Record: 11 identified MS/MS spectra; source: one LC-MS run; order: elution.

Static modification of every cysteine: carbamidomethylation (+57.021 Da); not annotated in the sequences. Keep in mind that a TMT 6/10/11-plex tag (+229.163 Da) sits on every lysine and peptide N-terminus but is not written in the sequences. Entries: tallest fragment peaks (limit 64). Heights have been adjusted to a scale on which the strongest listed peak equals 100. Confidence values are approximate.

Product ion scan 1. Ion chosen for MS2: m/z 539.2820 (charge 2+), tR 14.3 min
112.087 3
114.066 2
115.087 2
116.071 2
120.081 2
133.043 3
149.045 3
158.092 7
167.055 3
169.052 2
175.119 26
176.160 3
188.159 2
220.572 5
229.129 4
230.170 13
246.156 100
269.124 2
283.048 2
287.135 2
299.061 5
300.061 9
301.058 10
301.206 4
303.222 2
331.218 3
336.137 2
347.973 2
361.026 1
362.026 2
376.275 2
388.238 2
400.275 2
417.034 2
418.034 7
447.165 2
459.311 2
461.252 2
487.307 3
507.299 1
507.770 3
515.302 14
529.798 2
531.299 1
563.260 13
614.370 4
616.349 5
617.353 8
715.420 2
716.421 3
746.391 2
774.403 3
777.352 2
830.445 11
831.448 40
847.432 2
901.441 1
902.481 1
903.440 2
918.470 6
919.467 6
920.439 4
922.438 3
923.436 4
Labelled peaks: 112.087 [Imm-R-NH3] | 133.043 [Imm-C(cam)] | 158.092 [y1-NH3] | 175.119 [y1] | 230.170 [intact tag] | 287.135 [y2-NH3] | 301.206 [b1] | 400.275 [b2] | 447.165 [y3-NH3] | 487.307 [a3] | 515.302 [b3] | 563.260 [y4] | 614.370 [b4] | 774.403 [b5] | 777.352 [y6] | 903.440 [b6]
Candidate peptides:
- AVDVCER (99%)
Mods: only the fixed ones | Precursor mass error: +0.7 ppm | Bond coverage: 6 of 6

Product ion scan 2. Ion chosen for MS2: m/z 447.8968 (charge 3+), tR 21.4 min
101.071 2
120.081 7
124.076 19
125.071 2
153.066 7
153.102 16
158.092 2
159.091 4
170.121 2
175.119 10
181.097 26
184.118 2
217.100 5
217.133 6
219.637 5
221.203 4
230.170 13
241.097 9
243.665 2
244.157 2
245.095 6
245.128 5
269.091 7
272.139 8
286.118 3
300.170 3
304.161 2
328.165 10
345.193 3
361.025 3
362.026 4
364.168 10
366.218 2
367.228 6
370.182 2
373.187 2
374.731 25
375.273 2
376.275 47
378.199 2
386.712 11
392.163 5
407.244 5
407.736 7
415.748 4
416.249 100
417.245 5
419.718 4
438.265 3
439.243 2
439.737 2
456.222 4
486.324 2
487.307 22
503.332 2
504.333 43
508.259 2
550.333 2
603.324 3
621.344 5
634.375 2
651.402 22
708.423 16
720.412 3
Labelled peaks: 158.092 [y1-NH3] | 159.091 [Imm-W] | 175.119 [y1] | 184.118 [b1^2] | 219.637 [b2^2] | 230.170 [intact tag] | 304.161 [y2] | 367.228 [b1] | 370.182 [b5^2] | 417.245 [y3] | 438.265 [b2] | 603.324 [y4]
Candidate peptides:
- HAADDWLER (90%)
Mods: only the fixed ones | Precursor mass error: +0.7 ppm | Bond coverage: 6 of 8 | Protein: Mechanosensitive ion channel family protein (DQK91_03685, A0A6P1ZJP4)

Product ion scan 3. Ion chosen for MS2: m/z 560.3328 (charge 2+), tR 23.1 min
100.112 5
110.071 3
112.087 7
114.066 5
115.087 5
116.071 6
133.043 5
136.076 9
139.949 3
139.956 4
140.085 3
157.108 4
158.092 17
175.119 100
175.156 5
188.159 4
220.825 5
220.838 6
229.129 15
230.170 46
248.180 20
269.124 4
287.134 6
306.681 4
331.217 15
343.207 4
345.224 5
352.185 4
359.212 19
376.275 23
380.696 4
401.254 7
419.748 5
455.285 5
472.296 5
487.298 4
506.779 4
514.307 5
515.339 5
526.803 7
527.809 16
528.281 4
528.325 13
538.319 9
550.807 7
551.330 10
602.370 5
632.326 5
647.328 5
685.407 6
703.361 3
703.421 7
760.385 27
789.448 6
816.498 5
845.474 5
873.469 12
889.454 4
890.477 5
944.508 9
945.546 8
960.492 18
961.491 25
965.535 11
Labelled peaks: 112.087 [Imm-R-NH3] | 157.108 [y1-H2O] | 158.092 [y1-NH3] | 175.119 [y1] | 230.170 [intact tag] | 287.134 [y2-NH3] | 331.217 [b1] | 515.339 [b3] | 551.330 [p-H2O^2] | 602.370 [b4] | 685.407 [b5-H2O] | 703.421 [b5] | 789.448 [y7] | 816.498 [b6] | 945.546 [b7]
Candidate peptides:
- TALSTIER (98%)
Mods: only the fixed ones | Precursor mass error: +1.1 ppm | Bond coverage: 6 of 7 | Protein: Protein RecA (recA, A0ABX6NL52)
Looks chimeric with: ELCAGLAR/2 at m/z 559.81, with 472.296 [b2] | 487.298 [y5] | 632.326 [b3] | 647.328 [y6] | 703.361 [b4] | 760.385 [b5] | 873.469 [b6] | 944.508 [b7]

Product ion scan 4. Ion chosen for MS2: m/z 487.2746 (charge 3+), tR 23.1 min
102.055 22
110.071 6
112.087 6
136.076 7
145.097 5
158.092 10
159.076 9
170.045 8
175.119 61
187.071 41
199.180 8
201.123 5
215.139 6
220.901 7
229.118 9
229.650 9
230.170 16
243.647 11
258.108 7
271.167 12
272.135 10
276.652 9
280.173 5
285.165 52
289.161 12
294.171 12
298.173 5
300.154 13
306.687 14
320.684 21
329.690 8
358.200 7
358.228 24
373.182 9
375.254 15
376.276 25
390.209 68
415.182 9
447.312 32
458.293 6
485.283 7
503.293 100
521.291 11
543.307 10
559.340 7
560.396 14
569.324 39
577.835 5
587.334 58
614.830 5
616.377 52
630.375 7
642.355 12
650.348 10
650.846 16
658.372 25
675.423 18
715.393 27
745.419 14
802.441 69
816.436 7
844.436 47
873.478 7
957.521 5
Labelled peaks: 102.055 [Imm-E] | 112.087 [Imm-R-NH3] | 158.092 [y1-NH3] | 159.076 [int(GE-CO)] | 175.119 [y1] | 187.071 [int(GE)] | 215.139 [int(LT)] | 230.170 [intact tag] | 258.108 [int(AGE)] | 272.135 [y2-NH3] | 289.161 [y2] | 300.154 [int(GEI)] | 358.228 [b2] | 373.182 [y3-NH3] | 390.209 [y3] | 458.293 [a3] | 485.283 [y4-H2O] | 503.293 [y4] | 559.340 [a4] | 569.324 [b4-H2O] | 587.334 [b4] | 616.377 [y5] | 630.375 [a5] | 658.372 [b5] | 715.393 [b6] | 745.419 [y6] | 802.441 [y7] | 816.436 [a7] | 844.436 [b7] | 873.478 [y8] | 957.521 [b8]
Candidate peptides:
- GAQTAGEILTNR (99%)
Mods: only the fixed ones | Precursor mass error: +1.8 ppm | Bond coverage: 9 of 11

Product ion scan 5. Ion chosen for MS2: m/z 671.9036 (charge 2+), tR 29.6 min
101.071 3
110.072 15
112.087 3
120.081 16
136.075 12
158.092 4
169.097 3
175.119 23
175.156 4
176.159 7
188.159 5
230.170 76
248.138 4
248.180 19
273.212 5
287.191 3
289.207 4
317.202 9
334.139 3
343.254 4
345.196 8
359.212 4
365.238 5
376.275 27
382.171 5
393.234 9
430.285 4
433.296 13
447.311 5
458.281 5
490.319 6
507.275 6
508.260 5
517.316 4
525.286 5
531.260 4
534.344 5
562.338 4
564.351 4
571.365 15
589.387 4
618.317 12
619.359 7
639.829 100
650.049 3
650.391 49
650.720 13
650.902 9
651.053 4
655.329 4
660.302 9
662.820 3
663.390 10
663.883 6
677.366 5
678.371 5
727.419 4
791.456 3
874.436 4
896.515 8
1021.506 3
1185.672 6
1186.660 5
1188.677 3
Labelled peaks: 136.075 [Imm-Y] | 230.170 [intact tag] | 289.207 [a1] | 317.202 [b1] | 376.275 [y1] | 430.285 [b2] | 517.316 [b3] | 564.351 [y3] | 663.390 [p-NH3^2] | 727.419 [y4]
Candidate peptides:
- SLSVYTSK (90%)
Mods: only the fixed ones | Precursor mass error: +1.3 ppm | Bond coverage: 6 of 7 | Protein: Phosphoribosylformylglycinamidine synthase subunit PurL (purL, A0ABX6NF98)

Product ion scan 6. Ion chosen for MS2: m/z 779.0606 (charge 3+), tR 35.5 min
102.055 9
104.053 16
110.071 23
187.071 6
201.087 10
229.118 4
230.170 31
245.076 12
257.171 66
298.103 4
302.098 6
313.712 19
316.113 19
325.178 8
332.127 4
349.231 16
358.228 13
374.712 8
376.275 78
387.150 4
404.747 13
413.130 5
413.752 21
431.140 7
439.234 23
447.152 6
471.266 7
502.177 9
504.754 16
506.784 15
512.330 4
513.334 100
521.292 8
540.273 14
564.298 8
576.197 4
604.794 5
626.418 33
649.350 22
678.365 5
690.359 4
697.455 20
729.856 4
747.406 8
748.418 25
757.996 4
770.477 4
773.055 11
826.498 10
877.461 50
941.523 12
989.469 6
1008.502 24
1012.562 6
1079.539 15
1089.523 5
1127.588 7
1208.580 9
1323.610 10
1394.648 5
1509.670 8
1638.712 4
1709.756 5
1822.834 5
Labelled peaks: 102.055 [Imm-E] | 104.053 [Imm-M] | 110.071 [Imm-H] | 187.071 [int(DA)] | 201.087 [int(AE)] | 229.118 [int(VE)] | 230.170 [intact tag] | 245.076 [int(ED)] | 257.171 [y2^2] | 298.103 [int(AED-H2O)] | 302.098 [int(DAD)] | 313.712 [y3^2] | 316.113 [int(AED)] | 332.127 [int(EMA)] | 349.231 [y4^2] | 358.228 [b1] | 376.275 [y1] | 387.150 [int(AEDA)] | 404.747 [y5-H2O^2] | 413.752 [y5^2] | 431.140 [int(EDAD)] | 447.152 [int(MAED)] | 471.266 [y6^2] | 506.784 [y7^2] | 513.334 [y2] | 521.292 [b2] | 564.298 [y8^2] | 626.418 [y3] | 649.350 [b3] | 697.455 [y4] | 729.856 [y11^2] | 748.418 [b4] | 773.055 [p-H2O^3] | 826.498 [y5] | 877.461 [b5] | 941.523 [y6] | 989.469 [y15^2] | 1008.502 [b6] | 1012.562 [y7] | 1079.539 [b7] | 1127.588 [y8] | 1208.580 [b8] | 1323.610 [b9] | 1394.648 [b10] | 1509.670 [b11] | 1638.712 [b12] | 1709.756 [b13] | 1822.834 [b14]
Candidate peptides:
- QYQVEMAEDADEALHK (99%)
Mods: only the fixed ones | Precursor mass error: +1.4 ppm | Bond coverage: 15 of 15

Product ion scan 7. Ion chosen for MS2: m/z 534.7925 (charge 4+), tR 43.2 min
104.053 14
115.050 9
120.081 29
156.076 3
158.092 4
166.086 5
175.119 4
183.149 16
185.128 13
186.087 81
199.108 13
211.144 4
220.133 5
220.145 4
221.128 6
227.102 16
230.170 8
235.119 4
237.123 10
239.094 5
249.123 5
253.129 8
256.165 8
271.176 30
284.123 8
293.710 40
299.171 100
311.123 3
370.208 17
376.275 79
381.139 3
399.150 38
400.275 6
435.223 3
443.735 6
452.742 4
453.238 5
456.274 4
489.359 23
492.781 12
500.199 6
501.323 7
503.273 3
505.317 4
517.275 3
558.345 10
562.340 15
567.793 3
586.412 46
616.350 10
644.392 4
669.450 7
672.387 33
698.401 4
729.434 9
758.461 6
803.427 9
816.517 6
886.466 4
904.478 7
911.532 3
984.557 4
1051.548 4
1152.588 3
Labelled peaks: 104.053 [Imm-M] | 120.081 [Imm-F] | 230.170 [intact tag] | 284.123 [int(PEG)] | 293.710 [y3^2] | 376.275 [y1] | 399.150 [int(PEGD)] | 400.275 [b2] | 489.359 [y2] | 492.781 [y7^2] | 501.323 [b3] | 558.345 [b4] | 586.412 [y3] | 644.392 [a5] | 672.387 [b5] | 758.461 [y5] | 803.427 [b6] | 886.466 [b7-H2O] | 904.478 [b7] | 984.557 [y7] | 1051.548 [b8] | 1152.588 [b9]
Candidate peptides:
- GITGNMTFTPEGDPIK (99%)
Mods: only the fixed ones | Precursor mass error: +3.3 ppm | Bond coverage: 12 of 15 | Protein: ABC transporter substrate-binding protein (DQK91_13695, A0A6P1ZF97)

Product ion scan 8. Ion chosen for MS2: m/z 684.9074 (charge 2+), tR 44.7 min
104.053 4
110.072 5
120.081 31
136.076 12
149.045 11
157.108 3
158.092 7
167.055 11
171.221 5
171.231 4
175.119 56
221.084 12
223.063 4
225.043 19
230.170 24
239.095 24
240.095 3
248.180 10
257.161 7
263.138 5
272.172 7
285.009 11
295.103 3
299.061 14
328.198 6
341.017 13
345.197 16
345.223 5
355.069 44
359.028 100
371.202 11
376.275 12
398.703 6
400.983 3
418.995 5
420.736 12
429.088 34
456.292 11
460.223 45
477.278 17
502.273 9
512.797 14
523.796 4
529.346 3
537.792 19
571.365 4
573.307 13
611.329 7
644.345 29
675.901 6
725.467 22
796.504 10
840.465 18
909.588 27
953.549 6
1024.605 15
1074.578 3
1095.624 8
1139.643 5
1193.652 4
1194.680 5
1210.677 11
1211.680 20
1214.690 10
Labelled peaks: 157.108 [y1-H2O] | 158.092 [y1-NH3] | 175.119 [y1] | 230.170 [intact tag] | 257.161 [y2-NH3] | 328.198 [y3-NH3] | 345.197 [b1] | 345.223 [y3] | 460.223 [b2] | 529.346 [y5] | 573.307 [b3] | 644.345 [b4] | 675.901 [p-H2O^2] | 725.467 [y7] | 796.504 [y8] | 840.465 [b6] | 909.588 [y9] | 953.549 [b7] | 1095.624 [b9]
Candidate peptides:
- DDLAPVLAAVR (99%)
Mods: only the fixed ones | Precursor mass error: +2.0 ppm | Bond coverage: 9 of 10

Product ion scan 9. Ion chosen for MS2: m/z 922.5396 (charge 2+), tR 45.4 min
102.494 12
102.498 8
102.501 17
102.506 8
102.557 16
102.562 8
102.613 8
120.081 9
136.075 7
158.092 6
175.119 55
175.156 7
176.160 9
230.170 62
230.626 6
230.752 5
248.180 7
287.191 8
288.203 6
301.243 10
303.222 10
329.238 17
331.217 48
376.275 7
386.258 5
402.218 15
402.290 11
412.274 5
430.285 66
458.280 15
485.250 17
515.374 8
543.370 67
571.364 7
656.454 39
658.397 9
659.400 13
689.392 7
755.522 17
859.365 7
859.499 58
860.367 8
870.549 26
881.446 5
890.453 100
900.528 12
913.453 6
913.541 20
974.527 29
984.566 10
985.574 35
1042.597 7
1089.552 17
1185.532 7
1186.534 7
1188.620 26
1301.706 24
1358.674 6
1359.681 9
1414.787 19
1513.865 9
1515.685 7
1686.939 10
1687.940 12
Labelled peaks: 158.092 [y1-NH3] | 175.119 [y1] | 230.170 [intact tag] | 288.203 [y2] | 303.222 [a1] | 331.217 [b1] | 402.290 [a2] | 412.274 [b2-H2O] | 430.285 [b2] | 515.374 [a3] | 543.370 [b3] | 656.454 [b4] | 689.392 [y7] | 755.522 [b5] | 859.499 [y9] | 870.549 [b6] | 974.527 [y10] | 985.574 [b7] | 1042.597 [b8] | 1089.552 [y11] | 1188.620 [y12] | 1301.706 [y13] | 1414.787 [y14] | 1513.865 [y15]
Candidate peptides:
- TVIIVDDGLATGATIR (99%)
Mods: only the fixed ones | Precursor mass error: +1.6 ppm | Bond coverage: 11 of 15

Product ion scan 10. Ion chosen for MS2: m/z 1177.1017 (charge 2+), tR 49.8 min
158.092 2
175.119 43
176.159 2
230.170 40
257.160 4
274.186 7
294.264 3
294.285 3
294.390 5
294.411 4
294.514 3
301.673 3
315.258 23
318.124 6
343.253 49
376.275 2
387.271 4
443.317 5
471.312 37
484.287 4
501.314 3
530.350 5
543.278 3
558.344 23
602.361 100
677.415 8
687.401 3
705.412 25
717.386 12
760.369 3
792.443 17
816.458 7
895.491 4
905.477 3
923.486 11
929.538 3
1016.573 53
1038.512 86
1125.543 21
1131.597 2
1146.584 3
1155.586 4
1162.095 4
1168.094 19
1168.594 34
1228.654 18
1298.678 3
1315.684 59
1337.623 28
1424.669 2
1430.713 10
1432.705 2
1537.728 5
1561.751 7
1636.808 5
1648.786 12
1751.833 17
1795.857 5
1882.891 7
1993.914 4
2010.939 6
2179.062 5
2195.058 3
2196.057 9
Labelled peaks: 158.092 [y1-NH3] | 175.119 [y1] | 230.170 [intact tag] | 257.160 [y2-NH3] | 274.186 [y2] | 315.258 [a1] | 343.253 [b1] | 387.271 [y3] | 443.317 [a2] | 471.312 [b2] | 484.287 [y4-NH3] | 501.314 [y4] | 530.350 [a3] | 558.344 [b3] | 602.361 [y5] | 677.415 [a4] | 687.401 [b4-H2O] | 705.412 [b4] | 717.386 [y6] | 792.443 [b5] | 816.458 [y7] | 895.491 [a6] | 905.477 [b6-H2O] | 923.486 [b6] | 929.538 [y8] | 1016.573 [y9] | 1038.512 [b7] | 1125.543 [b8] | 1131.597 [y10] | 1168.094 [p-H2O^2] | 1168.594 [p-NH3^2] | 1228.654 [y11] | 1315.684 [y12] | 1337.623 [b10] | 1430.713 [y13] | 1537.728 [b12] | 1561.751 [y14] | 1636.808 [b13] | 1648.786 [y15] | 1751.833 [b14] | 1795.857 [y16] | 1882.891 [y17] | 1993.914 [y18-NH3] | 2010.939 [y18] | 2179.062 [b18]
Candidate peptides:
- LQSFSMDSPDSIVDTNLVR (99%)
Mods: only the fixed ones | Precursor mass error: +2.3 ppm | Bond coverage: 18 of 18 | Protein: CBM11 domain-containing protein (E8L03_17885, A0ABX6NKD5)

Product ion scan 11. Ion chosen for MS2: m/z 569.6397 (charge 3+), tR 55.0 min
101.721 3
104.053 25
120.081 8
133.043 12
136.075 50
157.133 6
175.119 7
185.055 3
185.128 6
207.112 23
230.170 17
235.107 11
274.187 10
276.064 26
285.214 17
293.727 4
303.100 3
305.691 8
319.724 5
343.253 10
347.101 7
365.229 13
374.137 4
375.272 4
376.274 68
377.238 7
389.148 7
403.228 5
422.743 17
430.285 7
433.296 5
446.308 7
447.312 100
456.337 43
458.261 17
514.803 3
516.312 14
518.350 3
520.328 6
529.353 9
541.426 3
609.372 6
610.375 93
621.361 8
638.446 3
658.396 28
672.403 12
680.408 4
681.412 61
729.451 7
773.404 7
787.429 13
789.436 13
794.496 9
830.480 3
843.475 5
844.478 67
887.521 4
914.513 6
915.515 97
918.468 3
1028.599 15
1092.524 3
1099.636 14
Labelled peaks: 104.053 [Imm-M] | 175.119 [y1] | 230.170 [intact tag] | 274.187 [y2] | 403.228 [y3] | 430.285 [b2] | 516.312 [y4] | 529.353 [b3] | 658.396 [b4] | 672.403 [y6] | 787.429 [y7] | 789.436 [b5] | 918.468 [y8] | 1092.524 [b8]
Candidate peptides:
- SLVEMMDGVIEVR (90%)
Mods: only the fixed ones | Precursor mass error: +1.6 ppm | Bond coverage: 11 of 12
Looks chimeric with: LLLCDALAYAK/3 at m/z 570.34, with 376.274 [y1] | 447.312 [y2] | 456.337 [b2] | 610.375 [y3] | 681.412 [y4] | 729.451 [b4] | 794.496 [y5] | 844.478 [b5] | 915.515 [b6] | 1028.599 [b7] | 1099.636 [b8]

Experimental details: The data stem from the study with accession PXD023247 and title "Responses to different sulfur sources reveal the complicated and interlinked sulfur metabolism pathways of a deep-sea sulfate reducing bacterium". Sample species: Oceanidesulfovibrio marinus. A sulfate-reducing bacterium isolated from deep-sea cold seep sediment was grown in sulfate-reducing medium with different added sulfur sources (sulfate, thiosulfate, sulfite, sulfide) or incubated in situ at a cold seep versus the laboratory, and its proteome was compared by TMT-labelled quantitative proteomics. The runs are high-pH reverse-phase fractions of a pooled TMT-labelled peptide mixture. Experimental condition: run type: fraction series; strain: CS1; material: cells. Proteolysis: trypsin. Mass spectrometer: Q Exactive Plus. Fragmentation method: HCD.